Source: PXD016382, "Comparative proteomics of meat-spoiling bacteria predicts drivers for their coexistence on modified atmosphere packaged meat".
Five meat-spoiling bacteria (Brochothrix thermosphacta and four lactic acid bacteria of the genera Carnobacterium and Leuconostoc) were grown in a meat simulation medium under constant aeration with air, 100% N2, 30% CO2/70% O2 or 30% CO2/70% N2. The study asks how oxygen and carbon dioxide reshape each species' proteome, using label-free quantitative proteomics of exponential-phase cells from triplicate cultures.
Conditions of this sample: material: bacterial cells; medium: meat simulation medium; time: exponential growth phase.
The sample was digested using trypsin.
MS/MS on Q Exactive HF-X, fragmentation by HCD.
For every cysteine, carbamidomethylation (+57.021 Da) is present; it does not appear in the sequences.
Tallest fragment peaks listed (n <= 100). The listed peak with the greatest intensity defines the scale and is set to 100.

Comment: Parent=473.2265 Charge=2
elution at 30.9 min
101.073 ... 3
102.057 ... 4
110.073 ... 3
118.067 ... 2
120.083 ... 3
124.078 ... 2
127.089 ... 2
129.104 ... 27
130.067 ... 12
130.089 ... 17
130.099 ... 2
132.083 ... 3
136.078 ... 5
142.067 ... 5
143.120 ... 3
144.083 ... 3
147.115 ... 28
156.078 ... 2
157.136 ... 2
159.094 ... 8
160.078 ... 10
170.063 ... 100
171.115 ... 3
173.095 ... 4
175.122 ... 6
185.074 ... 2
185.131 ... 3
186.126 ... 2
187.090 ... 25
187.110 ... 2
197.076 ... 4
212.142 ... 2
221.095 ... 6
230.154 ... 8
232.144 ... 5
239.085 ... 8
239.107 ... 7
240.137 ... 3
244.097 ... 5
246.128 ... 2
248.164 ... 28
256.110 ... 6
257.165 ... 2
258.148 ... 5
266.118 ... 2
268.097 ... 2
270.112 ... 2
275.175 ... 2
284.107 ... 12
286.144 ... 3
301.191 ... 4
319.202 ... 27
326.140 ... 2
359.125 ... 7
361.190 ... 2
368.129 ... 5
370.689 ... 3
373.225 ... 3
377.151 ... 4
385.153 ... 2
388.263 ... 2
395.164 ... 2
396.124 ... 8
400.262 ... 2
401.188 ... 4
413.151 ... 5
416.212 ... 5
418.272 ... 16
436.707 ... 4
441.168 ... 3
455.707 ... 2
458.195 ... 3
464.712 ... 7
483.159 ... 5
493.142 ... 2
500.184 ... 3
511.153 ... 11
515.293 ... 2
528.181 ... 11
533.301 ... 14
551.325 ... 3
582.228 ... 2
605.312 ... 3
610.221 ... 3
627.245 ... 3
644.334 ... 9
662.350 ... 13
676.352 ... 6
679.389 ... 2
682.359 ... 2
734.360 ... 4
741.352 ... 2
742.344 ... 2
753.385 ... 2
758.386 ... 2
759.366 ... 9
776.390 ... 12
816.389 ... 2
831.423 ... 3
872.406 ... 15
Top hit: WN[Ammonia-loss]EDVATK
ID confidence: 0.75
Close rivals: other, 0.25
Observed mass: 944.438 Da
Fragment assignments: [(102.057, "imm E"), (129.104, "y1-H2O"), (130.089, "y1-NH3"), (147.115, "y1"), (159.094, "imm W"), (230.154, "y2-H2O"), (248.164, "y2"), (256.110, "a2"), (258.148, "y5-H2O²⁺"), (284.107, "b2"), (286.144, "internal DVA"), (301.191, "y3-H2O"), (319.202, "y3"), (385.153, "a3"), (396.124, "b3-NH3"), (400.262, "y4-H2O"), (413.151, "b3"), (418.272, "y4"), (441.168, "internal N[Ammonia-loss]EDV"), (464.712, "parent-NH3²⁺"), (500.184, "a4"), (511.153, "b4-NH3"), (515.293, "y5-H2O"), (528.181, "b4"), (533.301, "y5"), (610.221, "b5-NH3"), (627.245, "b5"), (644.334, "y6-H2O"), (662.350, "y6"), (741.352, "y7-H2O"), (742.344, "y7-NH3"), (759.366, "y7")]